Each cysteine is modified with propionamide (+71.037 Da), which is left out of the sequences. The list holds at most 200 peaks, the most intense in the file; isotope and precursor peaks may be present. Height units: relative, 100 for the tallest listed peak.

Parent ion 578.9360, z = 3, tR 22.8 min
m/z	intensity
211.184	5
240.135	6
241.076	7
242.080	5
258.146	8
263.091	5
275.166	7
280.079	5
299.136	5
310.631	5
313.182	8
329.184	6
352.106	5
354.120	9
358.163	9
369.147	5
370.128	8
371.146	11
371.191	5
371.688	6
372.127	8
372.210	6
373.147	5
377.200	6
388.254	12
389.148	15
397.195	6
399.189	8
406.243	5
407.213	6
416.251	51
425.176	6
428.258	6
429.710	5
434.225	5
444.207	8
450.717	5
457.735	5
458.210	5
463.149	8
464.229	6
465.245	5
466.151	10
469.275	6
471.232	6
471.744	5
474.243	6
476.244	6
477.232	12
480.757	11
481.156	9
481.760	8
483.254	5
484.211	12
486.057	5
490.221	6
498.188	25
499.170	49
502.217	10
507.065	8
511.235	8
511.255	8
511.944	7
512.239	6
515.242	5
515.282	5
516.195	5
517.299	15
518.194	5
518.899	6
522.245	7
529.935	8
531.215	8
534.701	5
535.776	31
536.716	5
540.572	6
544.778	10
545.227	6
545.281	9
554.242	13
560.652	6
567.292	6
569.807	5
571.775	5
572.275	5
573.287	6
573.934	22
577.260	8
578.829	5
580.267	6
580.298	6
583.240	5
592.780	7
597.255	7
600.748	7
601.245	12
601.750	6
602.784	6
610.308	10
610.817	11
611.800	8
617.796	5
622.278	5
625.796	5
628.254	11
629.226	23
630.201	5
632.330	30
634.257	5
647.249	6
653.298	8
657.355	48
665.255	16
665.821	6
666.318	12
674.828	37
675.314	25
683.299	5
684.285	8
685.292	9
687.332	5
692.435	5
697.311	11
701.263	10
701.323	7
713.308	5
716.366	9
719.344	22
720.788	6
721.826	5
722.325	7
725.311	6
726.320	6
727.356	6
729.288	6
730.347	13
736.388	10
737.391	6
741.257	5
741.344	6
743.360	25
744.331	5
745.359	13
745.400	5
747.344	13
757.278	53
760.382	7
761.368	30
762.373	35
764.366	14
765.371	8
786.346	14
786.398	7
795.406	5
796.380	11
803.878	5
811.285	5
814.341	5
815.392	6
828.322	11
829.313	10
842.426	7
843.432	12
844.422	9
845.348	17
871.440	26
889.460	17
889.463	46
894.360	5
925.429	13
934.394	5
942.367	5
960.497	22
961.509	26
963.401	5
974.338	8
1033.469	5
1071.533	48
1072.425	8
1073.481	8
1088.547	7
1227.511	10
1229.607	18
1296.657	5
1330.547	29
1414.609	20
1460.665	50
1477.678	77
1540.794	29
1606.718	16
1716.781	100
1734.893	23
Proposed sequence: QEEEMQAKEDELQK
Confidence: confident
Modifications: none | Elemental formula: C70H115N19O30S | Monoisotopic mass: 1733.7778 Da | Matched intensity: 40% | Backbone bonds with an ion: 12 of 13 | Residues the ladder does not order: Q13-K14
Identified fragments:
* 258.15 = y2-NH3
* 275.17 = y2
* 329.18 = internal AKE
* 358.16 = internal DEL
* 369.15 = b3-H2O
* 370.13 = b3-NH3
* 371.19 = internal ELQ
* 388.25 = y3
* 389.15 = internal EMQ
* 444.21 = internal AKED
* 471.74 = y8-H2O(2+)
* 480.76 = y8(2+)
* 498.19 = b4-H2O
* 499.17 = b4-NH3
* 502.22 = internal KEDE
* 516.20 = b4
* 517.30 = y4
* 518.19 = internal EEMQ
* 535.78 = y9-H2O(2+)
* 544.78 = y9(2+)
* 545.28 = y9(2+) M+1
* 600.75 = b10-H2O(2+)
* 601.25 = b10-NH3(2+)
* 601.75 = b10-NH3(2+) M+1
* 610.31 = y10(2+)
* 629.23 = b5-H2O
* 630.20 = b5-NH3
* 632.33 = y5
* 665.26 = b11-H2O(2+)
* 665.82 = y11-H2O(2+)
* 666.32 = y11-NH3(2+)
* 674.83 = y11(2+)
* 730.35 = y12-H2O(2+)
* 743.36 = y6-H2O
* 744.33 = y6-NH3
* 757.28 = b6-H2O
* 761.37 = y6
* 786.35 = b13-NH3(2+)
* 803.88 = y13(2+)
* 828.32 = b7-H2O
* 829.31 = b7-NH3
* 871.44 = y7-H2O
* 889.46 = y7
* 960.50 = y8
* 961.51 = y8 M+1
* 1071.53 = y9-NH3
* 1088.55 = y9
* 1460.67 = y12-NH3
* 1477.68 = y12
* 1606.72 = y13

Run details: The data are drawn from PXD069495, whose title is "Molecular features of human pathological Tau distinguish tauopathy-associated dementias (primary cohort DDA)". Species of origin: Homo sapiens. Sample conditions: material: cerebral cortex; clinical group: Alzheimer disease; extract: sarkosyl-insoluble fraction. Proteins were proteolysed with trypsin. MS/MS acquired on timsTOF Pro.